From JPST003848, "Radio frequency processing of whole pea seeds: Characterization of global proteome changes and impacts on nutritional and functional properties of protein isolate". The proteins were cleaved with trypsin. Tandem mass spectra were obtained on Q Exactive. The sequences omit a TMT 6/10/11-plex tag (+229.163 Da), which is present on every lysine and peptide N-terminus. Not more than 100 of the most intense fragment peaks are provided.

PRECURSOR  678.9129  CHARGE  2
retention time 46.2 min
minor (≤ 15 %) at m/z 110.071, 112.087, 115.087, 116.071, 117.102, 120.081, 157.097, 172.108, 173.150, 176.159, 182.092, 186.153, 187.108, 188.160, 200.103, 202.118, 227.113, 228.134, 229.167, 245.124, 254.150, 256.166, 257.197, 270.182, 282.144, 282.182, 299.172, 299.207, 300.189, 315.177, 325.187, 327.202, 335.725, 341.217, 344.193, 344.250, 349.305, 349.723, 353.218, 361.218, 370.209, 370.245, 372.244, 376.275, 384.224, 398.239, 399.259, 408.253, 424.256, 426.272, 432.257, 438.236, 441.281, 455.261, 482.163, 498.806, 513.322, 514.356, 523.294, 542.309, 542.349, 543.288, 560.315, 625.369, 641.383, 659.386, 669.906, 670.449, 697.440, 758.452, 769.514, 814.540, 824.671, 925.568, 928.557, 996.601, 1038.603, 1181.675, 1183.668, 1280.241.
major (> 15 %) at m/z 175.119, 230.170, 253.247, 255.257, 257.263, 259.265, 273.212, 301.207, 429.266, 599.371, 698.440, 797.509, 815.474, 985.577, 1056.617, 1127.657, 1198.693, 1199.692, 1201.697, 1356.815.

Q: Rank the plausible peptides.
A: AAGIGVVQAVSR, 99%

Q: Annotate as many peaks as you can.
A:
1356.815	precursor
698.440	b6
230.170	intact tag
599.371	b5
429.266	b3
301.207	b1
797.509	b7
1056.617	y11
175.119	y1
273.212	a1
815.474	y8
985.577	y10
925.568	b8
542.349	b4
299.172	int(VQA)
372.244	b2
228.134	int(GIG)
670.449	a6
245.124	y2-17
514.356	a4
344.250	a2
398.239	int(VVQA)
659.386	y6
327.202	int(VVQ)
996.601	b9
432.257	y4
112.087	imm. R-17
560.315	y5
928.557	y9
669.906	precursor-18(2+)
758.452	y7
344.193	y3-17
256.166	int(GVV)
542.309	y5-18
543.288	y5-17
361.218	y3
769.514	a7
270.182	int(IGV)
1038.603	y11-18
384.224	int(GVVQ)

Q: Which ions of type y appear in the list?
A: y1, y3, y4, y5, y6, y7, y8, y9, y10 and y11.